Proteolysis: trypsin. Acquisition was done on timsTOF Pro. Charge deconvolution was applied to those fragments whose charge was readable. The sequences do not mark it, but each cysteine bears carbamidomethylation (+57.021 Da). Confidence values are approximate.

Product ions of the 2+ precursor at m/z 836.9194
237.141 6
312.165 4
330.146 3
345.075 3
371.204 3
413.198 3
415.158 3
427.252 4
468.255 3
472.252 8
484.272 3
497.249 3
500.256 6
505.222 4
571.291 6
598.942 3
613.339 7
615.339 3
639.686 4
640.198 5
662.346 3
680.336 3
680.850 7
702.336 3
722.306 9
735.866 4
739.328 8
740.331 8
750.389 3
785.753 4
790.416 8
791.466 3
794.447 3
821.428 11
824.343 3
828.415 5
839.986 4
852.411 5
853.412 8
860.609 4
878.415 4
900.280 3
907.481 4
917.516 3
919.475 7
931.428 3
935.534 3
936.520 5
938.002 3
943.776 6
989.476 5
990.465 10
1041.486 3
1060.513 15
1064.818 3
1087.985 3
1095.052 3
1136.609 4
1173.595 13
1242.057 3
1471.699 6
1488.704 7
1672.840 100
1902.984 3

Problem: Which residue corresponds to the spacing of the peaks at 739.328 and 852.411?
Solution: The gap comes to 113.083. The residue that fits is leucine or isoleucine (L/I), residue mass 113.084.

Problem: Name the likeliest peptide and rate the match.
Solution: ALEWLAHIFSNDEK
Confidence: very strong
Other candidates: none in contention

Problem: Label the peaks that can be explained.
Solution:
| m/z | ion |
|---|---|
| 1672.840 | prec |
| 1060.513 | y9 |
| 1173.595 | y10 |
| 821.428 | b7 |
| 722.306 | y6-NH3 |
| 739.328 | y6 |
| 613.339 | b5 |
| 1488.704 | y12 |
| 1471.699 | y12-NH3 |
| 500.256 | b4 |
| 989.476 | y8 |
| 828.415 | prec-NH3(2+) |
| 852.411 | y7 |
| 505.222 | y4 |
| 735.866 | y12-H2O(2+) |
| 680.336 | y11(2+) |

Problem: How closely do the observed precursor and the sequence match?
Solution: The m/z should be 836.9201 in theory, so the error is -0.9 ppm.

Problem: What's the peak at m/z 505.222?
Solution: m/z 505.222 is due to y4, that is, the last 4 residues (NDEK), charge 1+.

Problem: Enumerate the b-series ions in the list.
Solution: b4, b5 and b7.

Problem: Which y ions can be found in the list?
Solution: y4, y6, y7, y8, y9, y10, y11 and y12.